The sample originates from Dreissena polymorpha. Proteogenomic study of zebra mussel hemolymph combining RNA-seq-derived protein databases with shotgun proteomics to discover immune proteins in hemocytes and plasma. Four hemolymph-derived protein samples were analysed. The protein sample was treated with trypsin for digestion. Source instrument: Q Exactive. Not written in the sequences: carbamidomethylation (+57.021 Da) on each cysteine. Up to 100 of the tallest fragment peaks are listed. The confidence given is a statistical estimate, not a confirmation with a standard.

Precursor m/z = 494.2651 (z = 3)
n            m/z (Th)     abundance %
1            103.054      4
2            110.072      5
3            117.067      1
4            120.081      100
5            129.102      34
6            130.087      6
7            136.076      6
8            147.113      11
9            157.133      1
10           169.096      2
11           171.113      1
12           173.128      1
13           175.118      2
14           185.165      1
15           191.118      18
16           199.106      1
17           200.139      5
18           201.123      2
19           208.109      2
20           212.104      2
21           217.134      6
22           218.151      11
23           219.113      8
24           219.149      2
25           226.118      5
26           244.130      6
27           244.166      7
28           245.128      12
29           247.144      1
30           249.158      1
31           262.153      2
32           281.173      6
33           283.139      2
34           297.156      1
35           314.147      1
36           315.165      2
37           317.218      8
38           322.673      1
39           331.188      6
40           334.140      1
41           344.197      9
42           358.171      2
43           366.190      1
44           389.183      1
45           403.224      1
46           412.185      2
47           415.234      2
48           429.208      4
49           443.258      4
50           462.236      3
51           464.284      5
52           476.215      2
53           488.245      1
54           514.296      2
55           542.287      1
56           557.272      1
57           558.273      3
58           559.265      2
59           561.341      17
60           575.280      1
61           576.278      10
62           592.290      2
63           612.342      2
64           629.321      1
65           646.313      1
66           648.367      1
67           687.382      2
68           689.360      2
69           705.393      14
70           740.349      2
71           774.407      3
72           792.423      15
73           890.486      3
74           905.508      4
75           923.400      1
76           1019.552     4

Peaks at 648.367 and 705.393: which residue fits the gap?
A difference of 57.026 is observed; it matches glycine (G), residue mass 57.021.

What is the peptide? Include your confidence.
{"FADKNISGSPFVAK": "near certain, 99%"}

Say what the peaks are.
m/z 120.081: imm. F
m/z 129.102: y1-H2O
m/z 130.087: y1-NH3
m/z 147.113: y1
m/z 171.113: int(VA)
m/z 191.118: a2
m/z 200.139: y2-H2O
m/z 201.123: y2-NH3
m/z 217.134: int(PF-CO)
m/z 218.151: y2
m/z 219.113: b2
m/z 219.149: int(FV-CO)
m/z 244.130: int(DK)
m/z 245.128: int(PF)
m/z 247.144: int(FV)
m/z 281.173: y5^2
m/z 315.165: int(ADK)
m/z 317.218: y3
m/z 334.140: b3
m/z 344.197: y7-H2O^2
m/z 358.171: int(DKN)
m/z 389.183: int(GSPF)
m/z 415.234: int(PFVA)
m/z 429.208: int(ADKN)
m/z 443.258: int(KNIS)
m/z 462.236: b4
m/z 464.284: y4
m/z 558.273: b5-H2O
m/z 561.341: y5
m/z 576.278: b5
m/z 648.367: y6
m/z 687.382: y7-H2O
m/z 689.360: b6
m/z 705.393: y7
m/z 774.407: y8-H2O
m/z 792.423: y8
m/z 905.508: y9
m/z 1019.552: y10

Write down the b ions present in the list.
b2, b3, b4, b5 and b6.

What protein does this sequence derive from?
Uncharacterized protein (DPMN_118122, A0A9D4JN80), residues 3133 to 3146.